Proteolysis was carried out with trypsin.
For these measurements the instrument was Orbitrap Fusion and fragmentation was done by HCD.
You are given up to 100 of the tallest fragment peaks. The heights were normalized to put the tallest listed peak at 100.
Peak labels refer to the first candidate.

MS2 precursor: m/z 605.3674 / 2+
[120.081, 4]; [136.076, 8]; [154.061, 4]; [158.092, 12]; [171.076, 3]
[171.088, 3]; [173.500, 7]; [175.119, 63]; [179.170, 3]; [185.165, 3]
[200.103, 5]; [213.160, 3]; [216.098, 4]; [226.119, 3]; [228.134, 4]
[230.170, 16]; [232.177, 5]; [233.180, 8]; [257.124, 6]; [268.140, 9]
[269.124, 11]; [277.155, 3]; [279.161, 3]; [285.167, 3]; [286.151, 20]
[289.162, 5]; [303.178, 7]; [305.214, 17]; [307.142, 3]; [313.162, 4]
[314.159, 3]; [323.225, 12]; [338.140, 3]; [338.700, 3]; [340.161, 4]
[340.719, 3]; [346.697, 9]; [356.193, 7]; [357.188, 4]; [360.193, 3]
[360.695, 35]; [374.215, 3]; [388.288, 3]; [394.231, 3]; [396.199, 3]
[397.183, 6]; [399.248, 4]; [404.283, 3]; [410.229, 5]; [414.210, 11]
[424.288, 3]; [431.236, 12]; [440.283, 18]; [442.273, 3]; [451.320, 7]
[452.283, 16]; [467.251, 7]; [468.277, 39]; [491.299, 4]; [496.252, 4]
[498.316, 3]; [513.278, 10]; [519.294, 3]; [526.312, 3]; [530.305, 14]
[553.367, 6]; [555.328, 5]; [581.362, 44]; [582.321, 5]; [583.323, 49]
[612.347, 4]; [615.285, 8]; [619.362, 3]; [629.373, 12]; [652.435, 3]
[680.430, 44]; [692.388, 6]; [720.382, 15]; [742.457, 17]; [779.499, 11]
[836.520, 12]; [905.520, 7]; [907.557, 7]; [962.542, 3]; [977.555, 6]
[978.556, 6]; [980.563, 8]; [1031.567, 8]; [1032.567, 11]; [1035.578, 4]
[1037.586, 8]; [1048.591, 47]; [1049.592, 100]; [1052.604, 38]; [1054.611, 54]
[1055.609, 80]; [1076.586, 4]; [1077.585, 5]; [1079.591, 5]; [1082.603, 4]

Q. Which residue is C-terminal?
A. R, arginine.

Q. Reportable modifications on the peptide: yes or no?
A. Yes. Modification(s): a TMTpro tag on the N-terminus.

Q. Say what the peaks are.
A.
- 175.119: y1+ +R
- 303.178: y2+ +Q
- 374.215: y3+ +A
- 431.236: y4+ +G
- 530.305: y5+ +V
- 629.373: y6+ +V
- 742.457: y7+ +I
- 468.277: b1+ +[+304.2071]-Y
- 581.362: b2+ +I
- 680.430: b3+ +V
- 779.499: b4+ +V
- 836.520: b5+ +G
- 907.557: b6+ +A
- 158.092: y1-NH3+
- 285.167: y2-H2O+
- 286.151: y2-NH3+
- 357.188: y3-NH3+
- 414.210: y4-NH3+
- 513.278: y5-NH3+
- 612.347: y6-NH3+
- 440.283: a1+
- 553.367: a2+
- 652.435: a3+
- 228.134: internal-VGA
- 257.124: internal-GAQ
- 356.193: internal-VGAQ
- 136.076: imm Y
- 305.214: whole tag

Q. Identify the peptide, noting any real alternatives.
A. [+304.2071]-YIVVGAQR
Probability: 0.99

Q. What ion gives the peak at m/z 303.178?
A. m/z 303.178: y2+, the last 2 residues (QR), charge 1+.

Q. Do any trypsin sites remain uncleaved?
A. No.